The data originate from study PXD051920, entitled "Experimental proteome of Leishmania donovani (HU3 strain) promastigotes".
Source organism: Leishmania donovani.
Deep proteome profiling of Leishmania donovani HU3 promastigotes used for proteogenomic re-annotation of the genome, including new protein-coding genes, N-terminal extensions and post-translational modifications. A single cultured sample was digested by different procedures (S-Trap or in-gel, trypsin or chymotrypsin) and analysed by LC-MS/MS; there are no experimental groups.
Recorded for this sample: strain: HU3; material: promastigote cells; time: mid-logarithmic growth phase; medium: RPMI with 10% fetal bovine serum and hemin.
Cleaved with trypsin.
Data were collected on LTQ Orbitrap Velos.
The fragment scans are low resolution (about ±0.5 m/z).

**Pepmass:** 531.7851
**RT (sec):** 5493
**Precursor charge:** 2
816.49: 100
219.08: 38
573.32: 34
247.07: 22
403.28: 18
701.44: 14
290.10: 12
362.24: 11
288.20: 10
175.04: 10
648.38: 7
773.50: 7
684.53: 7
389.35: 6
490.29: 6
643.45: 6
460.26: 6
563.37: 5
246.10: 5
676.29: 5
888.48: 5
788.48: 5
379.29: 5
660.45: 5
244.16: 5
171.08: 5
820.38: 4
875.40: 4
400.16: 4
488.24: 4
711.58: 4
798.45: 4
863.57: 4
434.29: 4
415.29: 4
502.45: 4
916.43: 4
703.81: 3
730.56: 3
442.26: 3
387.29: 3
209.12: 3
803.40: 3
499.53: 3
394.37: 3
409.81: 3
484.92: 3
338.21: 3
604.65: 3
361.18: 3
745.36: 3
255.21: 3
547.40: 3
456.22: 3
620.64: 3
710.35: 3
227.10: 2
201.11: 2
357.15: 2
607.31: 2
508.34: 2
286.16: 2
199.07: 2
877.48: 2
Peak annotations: 175.04 y1, 219.08 a2, 247.07 b2, 290.10 y2, 362.24 b3, 403.28 y3, 490.29 b4, 547.40 b5, 573.32 y5, 643.45 b6-NH3, 660.45 b6, 701.44 y6, 773.50 b7, 798.45 y7-H2O, 816.49 y7, 888.48 b8
Peptide call: FVDQGLIDR
Estimated probability: 99%
PTMs: none | Monoisotopic mass: 1061.5506 Da | Error: +4.8 ppm | Matched intensity: 62%